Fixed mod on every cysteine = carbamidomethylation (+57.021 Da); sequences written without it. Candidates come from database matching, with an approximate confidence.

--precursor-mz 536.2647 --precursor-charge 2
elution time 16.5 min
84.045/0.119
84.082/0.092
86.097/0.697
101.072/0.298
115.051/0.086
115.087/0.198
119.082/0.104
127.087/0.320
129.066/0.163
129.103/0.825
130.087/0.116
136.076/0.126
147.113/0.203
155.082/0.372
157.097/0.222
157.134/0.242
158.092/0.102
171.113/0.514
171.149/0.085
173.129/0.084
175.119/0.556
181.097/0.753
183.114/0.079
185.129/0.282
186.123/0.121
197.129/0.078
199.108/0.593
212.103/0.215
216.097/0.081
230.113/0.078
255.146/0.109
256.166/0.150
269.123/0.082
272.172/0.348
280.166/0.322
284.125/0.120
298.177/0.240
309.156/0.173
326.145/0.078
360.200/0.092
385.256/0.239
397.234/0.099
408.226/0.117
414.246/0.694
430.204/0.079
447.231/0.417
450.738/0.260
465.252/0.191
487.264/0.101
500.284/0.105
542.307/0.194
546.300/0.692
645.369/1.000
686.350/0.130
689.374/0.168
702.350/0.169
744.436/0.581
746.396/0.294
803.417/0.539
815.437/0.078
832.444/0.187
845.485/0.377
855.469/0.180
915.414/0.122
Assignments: y1 at 175.119, y4 at 414.246, y5 at 542.307, y6 at 689.374, y7 at 746.396, y8 at 803.417, y9++ at 450.738, b2 at 115.051, b4 at 269.123, b5 at 326.145, y1-NH3 at 158.092, immonium Q-NH3 at 84.045, immonium Q at 101.072
Leading candidate: GGGPGGFQPAAR
Conf.: high, 90%
PTMs: none; Explained intensity: 21%; Bond coverage: 8 of 11; Source protein: Purine rich element binding protein B (PURB, A0ABI7XAG7); Measured neutral mass: 1070.515 Da
Probably co-isolated: GAPTVVVSQGR [z=2] - b2 at 129.066, y3 at 360.200, y4 at 447.231, y5 at 546.300, y6 at 645.369, y7 at 744.436, y8 at 845.485

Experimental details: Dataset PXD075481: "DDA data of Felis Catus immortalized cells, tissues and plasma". Organism(s): Felis catus. Conditions of this sample: material: brain tissue; health: healthy. Protein cleavage by trypsin. Instrument and fragmentation method: Q Exactive HF, HCD.